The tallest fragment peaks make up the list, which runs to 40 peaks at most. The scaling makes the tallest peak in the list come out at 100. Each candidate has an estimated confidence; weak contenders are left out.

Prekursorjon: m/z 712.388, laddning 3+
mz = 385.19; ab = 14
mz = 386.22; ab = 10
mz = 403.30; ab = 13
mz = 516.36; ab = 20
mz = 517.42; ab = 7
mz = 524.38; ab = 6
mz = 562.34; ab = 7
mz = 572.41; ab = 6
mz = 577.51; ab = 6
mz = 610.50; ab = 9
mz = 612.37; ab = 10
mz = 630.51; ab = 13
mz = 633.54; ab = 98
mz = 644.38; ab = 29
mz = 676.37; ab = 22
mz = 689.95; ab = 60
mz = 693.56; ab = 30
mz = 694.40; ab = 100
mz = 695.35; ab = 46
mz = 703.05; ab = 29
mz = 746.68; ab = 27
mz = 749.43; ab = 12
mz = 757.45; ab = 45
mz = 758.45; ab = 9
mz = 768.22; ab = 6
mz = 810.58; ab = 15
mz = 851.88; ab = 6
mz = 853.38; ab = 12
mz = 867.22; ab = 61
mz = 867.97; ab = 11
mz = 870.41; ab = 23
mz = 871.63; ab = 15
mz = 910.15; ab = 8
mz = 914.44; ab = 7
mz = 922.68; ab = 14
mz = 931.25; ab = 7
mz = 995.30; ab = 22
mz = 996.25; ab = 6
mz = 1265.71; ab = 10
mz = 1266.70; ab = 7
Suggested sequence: YQS(fo)TLQFAANLLLQIQQK
Probability: 20%
Next best: YQST(fo)LQFAANLLLQIQQK, 15%
Measured neutral mass: 2134.142 Da
Matched peaks (top candidate):
mz = 385.19; ab = 14; id = y(3)-H2O
mz = 386.22; ab = 10; id = ?
mz = 403.30; ab = 13; id = y(3)
mz = 516.36; ab = 20; id = y(4)
mz = 517.42; ab = 7; id = y(4) 13C
mz = 524.38; ab = 6; id = ?
mz = 562.34; ab = 7; id = ?
mz = 572.41; ab = 6; id = ?
mz = 577.51; ab = 6; id = ?
mz = 610.50; ab = 9; id = ?
mz = 612.37; ab = 10; id = ?
mz = 630.51; ab = 13; id = ?
mz = 633.54; ab = 98; id = b(11)(2+)
mz = 644.38; ab = 29; id = y(5)
mz = 676.37; ab = 22; id = ?
mz = 689.95; ab = 60; id = b(12)(2+)
mz = 693.56; ab = 30; id = ?
mz = 694.40; ab = 100; id = y(12)(2+)
mz = 695.35; ab = 46; id = ?
mz = 703.05; ab = 29; id = ?
mz = 746.68; ab = 27; id = b(13)(2+)
mz = 749.43; ab = 12; id = b(6)
mz = 757.45; ab = 45; id = y(6)
mz = 758.45; ab = 9; id = y(6) 13C
mz = 768.22; ab = 6; id = ?
mz = 810.58; ab = 15; id = b(14)(2+)
mz = 851.88; ab = 6; id = ?
mz = 853.38; ab = 12; id = ?
mz = 867.22; ab = 61; id = b(15)(2+)
mz = 867.97; ab = 11; id = ?
mz = 870.41; ab = 23; id = ?
mz = 871.63; ab = 15; id = ?
mz = 910.15; ab = 8; id = ?
mz = 914.44; ab = 7; id = ?
mz = 922.68; ab = 14; id = y(16)(2+)
mz = 931.25; ab = 7; id = b(16)(2+)
mz = 995.30; ab = 22; id = b(17)(2+)
mz = 996.25; ab = 6; id = ?
mz = 1265.71; ab = 10; id = b(11)
mz = 1266.70; ab = 7; id = b(11) 13C

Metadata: Sample species: Arabidopsis thaliana. Cleavage enzyme: trypsin. Instrument of acquisition: LTQ Orbitrap Velos. Fragment masses are of low resolution, good to about 0.5 m/z.